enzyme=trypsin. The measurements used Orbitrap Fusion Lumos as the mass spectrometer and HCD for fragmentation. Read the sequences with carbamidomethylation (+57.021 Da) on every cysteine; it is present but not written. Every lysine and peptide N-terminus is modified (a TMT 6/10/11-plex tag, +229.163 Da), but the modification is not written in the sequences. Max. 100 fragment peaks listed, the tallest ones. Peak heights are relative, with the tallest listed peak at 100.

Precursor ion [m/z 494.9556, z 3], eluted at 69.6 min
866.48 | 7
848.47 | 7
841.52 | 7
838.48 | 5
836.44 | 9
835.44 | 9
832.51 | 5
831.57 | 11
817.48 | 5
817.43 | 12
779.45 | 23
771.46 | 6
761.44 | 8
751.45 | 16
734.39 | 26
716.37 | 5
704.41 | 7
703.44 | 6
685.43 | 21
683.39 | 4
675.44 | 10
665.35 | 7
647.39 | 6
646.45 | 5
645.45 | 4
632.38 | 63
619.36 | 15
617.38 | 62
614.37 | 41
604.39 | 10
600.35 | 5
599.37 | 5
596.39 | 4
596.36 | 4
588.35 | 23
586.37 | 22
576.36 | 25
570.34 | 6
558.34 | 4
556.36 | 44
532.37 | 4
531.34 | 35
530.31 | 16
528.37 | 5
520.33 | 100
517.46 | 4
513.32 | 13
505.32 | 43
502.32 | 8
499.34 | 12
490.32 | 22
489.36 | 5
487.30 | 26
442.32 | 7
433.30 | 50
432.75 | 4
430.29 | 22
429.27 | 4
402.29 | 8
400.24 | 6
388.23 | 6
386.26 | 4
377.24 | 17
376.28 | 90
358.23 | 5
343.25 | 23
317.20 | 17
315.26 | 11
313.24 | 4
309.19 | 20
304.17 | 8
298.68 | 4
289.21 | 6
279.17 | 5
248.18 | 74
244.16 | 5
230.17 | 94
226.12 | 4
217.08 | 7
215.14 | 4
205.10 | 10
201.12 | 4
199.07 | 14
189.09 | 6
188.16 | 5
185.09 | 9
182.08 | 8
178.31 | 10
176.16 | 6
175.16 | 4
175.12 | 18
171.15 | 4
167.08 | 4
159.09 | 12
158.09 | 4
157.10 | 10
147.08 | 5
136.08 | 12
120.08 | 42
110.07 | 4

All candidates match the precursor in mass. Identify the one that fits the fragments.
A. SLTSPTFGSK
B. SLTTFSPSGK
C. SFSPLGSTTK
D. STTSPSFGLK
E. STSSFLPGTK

Option B, SLTTFSPSGK. b and y ions matched to peaks: 5 for A, 12 for B, 3 for C, 3 for D and 2 for E.

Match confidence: very high, 99%
Assignments: y1 +K = 376.28 | y2 +G = 433.30 | y3 +S = 520.33 | y4 +P = 617.38 | y4 2+ = 309.19 | y5 +S = 704.41 | b1 +S = 317.20 | b2 +L = 430.29 | b3 +T = 531.34 | b4 +T = 632.38 | b5 +F = 779.45 | b6 +S = 866.48 | y3-H2O = 502.32 | y4-H2O = 599.37 | y4-NH3 = 600.35 | b3-H2O = 513.32 | b4-H2O = 614.37 | b5-H2O = 761.44 | b6-H2O = 848.47 | a1 = 289.21 | a2 = 402.29 | a4 = 604.39 | a5 = 751.45 | a6 = 838.48 | int SP-CO = 157.10 | int SP-H2O = 167.08 | int SP = 185.09 | int LT = 215.14 | Imm-F = 120.08 | cleaved tag = 230.17